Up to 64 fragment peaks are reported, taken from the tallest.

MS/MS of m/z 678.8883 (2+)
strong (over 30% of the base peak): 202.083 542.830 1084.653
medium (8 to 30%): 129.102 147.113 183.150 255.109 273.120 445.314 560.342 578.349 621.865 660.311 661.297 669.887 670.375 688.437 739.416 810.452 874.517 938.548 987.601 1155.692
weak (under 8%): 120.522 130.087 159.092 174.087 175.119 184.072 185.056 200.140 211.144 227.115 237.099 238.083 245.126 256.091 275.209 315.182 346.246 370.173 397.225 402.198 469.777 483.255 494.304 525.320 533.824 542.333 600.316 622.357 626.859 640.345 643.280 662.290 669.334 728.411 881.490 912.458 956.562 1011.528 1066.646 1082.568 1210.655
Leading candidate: NSAPIWKDVAKK, 99%
Formula: C62H101N17O17 | Theoretical neutral mass: 1355.7561 Da | Precursor error: +4.4 ppm | Matched intensity: 81% | Bonds covered: 11 of 11 | Neutral mass: 1355.762 Da | Residues the ladder does not order: none
Annotation: 129.102 -> y1-H2O, 130.087 -> y1-NH3, 147.113 -> y1, 159.092 -> immonium W, 174.087 -> a2, 183.150 -> internal PI-CO, 184.072 -> b2-H2O, 185.056 -> b2-NH3, 200.140 -> internal AK, 202.083 -> b2, 211.144 -> internal PI, 245.126 -> a3, 255.109 -> b3-H2O, 256.091 -> b3-NH3, 273.120 -> b3, 275.209 -> y2, 315.182 -> internal WK, 346.246 -> y3, 370.173 -> b4, 397.225 -> internal PIW, 445.314 -> y4, 483.255 -> b5, 494.304 -> y8^2, 525.320 -> internal PIWK, 533.824 -> y9-H2O^2, 542.333 -> y5-H2O, 542.830 -> y9^2, 560.342 -> y5, 578.349 -> y10^2, 621.865 -> y11^2, 640.345 -> internal PIWKD, 669.334 -> b6, 669.887 -> p-H2O^2, 670.375 -> p-NH3^2, 688.437 -> y6, 739.416 -> internal PIWKDV, 874.517 -> y7, 912.458 -> b8, 987.601 -> y8, 1011.528 -> b9, 1066.646 -> y9-H2O, 1082.568 -> b10, 1084.653 -> y9, 1155.692 -> y10, 1210.655 -> b11

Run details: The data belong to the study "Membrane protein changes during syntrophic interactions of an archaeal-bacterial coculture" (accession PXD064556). Species in the dataset: Nitratidesulfovibrio vulgaris str. Hildenborough and Methanococcus maripaludis S2. Experimental condition: treatment: monoculture; material: whole cells; medium: CCMA medium, anaerobic, 37 °C; time: stationary phase. Protein digestion was performed with trypsin. MS/MS on Orbitrap Exploris 480, fragmentation by HCD.